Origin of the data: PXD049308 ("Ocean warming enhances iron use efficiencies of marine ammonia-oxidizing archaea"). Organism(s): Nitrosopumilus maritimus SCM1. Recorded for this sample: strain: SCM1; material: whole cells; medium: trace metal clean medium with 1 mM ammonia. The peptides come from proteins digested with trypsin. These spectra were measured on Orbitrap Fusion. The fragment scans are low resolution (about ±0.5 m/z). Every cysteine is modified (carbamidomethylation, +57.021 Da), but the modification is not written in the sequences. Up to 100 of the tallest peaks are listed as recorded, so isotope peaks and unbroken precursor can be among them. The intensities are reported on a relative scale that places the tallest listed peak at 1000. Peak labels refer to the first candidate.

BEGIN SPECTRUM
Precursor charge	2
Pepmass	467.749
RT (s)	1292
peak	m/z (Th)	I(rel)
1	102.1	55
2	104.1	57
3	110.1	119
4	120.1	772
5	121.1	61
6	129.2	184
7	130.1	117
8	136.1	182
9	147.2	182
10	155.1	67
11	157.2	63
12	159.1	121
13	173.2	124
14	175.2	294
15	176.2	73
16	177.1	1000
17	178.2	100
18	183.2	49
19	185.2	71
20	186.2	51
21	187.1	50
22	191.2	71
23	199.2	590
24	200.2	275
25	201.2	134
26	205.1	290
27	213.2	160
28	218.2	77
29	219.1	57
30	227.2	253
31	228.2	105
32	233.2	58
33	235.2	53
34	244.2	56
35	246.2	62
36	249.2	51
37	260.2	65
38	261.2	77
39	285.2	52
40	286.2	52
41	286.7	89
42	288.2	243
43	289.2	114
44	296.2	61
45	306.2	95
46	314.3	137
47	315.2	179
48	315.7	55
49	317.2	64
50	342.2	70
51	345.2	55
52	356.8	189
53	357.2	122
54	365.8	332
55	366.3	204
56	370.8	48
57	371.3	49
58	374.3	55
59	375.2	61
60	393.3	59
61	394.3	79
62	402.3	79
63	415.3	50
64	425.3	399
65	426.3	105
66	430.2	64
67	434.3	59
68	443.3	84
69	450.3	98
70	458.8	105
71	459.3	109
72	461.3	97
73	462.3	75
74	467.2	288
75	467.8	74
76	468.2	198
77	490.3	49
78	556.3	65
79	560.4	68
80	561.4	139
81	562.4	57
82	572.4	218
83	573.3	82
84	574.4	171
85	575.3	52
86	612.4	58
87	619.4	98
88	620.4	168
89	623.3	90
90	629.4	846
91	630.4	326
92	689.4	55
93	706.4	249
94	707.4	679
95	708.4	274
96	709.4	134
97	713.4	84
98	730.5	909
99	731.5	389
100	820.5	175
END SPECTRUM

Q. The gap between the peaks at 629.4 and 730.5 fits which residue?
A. Observed 101.1, residue mass 101.0, matched to threonine (T).

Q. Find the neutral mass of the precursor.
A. That works out to 933.483 Da: (m/z − 1.00728) × 2.

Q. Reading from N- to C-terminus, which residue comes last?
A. Arginine, written R.

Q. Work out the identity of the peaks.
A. 175.2 y1 +R, 288.2 y2 +I, 425.3 y3 +H, 572.4 y4 +F, 629.4 y5 +G, 730.5 y6 +T, 365.8 y6++, 205.1 b2 +GF, 306.2 b3 +T, 157.2 y1-H2O, 612.4 y5-NH3, 713.4 y6-NH3, 345.2 b4-H2O, 177.1 a2, 315.2 y5++ or b6-H2O++, 458.8 prec-H2O++, 110.1 imm. H, 120.1 imm. F, 426.3 y3 iso1, 573.3 y4 iso1, 630.4 y5 iso1, 731.5 y6 iso1

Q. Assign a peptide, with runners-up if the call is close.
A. GFTGFHIR, probability 99%

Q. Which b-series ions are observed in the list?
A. b2 and b3.

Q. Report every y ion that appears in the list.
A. y1, y2, y3, y4, y5 and y6.

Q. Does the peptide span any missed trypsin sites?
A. None were missed.